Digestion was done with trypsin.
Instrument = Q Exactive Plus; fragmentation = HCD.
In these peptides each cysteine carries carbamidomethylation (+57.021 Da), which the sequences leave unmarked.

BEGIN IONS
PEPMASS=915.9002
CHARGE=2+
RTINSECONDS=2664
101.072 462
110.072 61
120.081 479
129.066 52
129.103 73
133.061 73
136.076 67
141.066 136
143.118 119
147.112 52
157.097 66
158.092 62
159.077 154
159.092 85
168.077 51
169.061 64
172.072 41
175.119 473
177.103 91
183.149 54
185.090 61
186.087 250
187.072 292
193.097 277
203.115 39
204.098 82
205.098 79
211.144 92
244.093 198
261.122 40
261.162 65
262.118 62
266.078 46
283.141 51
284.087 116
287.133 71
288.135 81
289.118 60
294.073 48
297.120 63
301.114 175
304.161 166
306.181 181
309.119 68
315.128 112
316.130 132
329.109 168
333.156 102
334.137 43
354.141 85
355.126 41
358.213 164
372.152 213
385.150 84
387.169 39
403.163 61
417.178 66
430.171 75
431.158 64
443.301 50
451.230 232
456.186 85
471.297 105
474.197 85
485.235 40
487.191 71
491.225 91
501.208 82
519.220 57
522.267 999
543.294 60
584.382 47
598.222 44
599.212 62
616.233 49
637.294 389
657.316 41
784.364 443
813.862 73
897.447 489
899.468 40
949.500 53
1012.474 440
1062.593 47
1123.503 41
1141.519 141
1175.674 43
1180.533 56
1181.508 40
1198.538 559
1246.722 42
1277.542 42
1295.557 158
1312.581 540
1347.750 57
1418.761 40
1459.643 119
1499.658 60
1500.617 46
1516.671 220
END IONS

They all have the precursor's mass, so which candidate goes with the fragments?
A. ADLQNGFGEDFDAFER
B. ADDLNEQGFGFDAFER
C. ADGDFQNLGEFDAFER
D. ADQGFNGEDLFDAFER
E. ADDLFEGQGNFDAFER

Answer: D, ADQGFNGEDLFDAFER. Matches (b and y ions) = 7 for A, 7 for B, 8 for C, 17 for D and 7 for E.

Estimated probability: 0.99
Fragment matches: y4 at 522.267, y10 at 1198.538, y11 at 1312.581, y7 at 897.447, imm(F) at 120.081, y1 at 175.119, imm(Q) at 101.072, y6 at 784.364, y8 at 1012.474, y5 at 637.294, b2 at 187.072, int. QG at 186.087, y3 at 451.230, y13 at 1516.671, b4 at 372.152, int. DQ at 244.093, int. DQG at 301.114, y2 at 304.161, y11-NH3 at 1295.557, a2 at 159.077, y9 at 1141.519, y12 at 1459.643, b3 at 315.128, int. QGF at 333.156, int. GF-CO at 177.103, a5 at 491.225, b4-H2O at 354.141, b5-H2O at 501.208, int. GF at 205.098, y14-H2O^2+ at 813.862, a3 at 287.133, int. LF at 261.162, b2-H2O at 169.061, b3-H2O at 297.120, int. FN at 262.118, y1-NH3 at 158.092, y13-NH3 at 1499.658, b5 at 519.220, y10-H2O at 1180.533, b6-NH3 at 616.233, int. NG at 172.072, y9-H2O at 1123.503, b4-NH3 at 355.126, y10-NH3 at 1181.508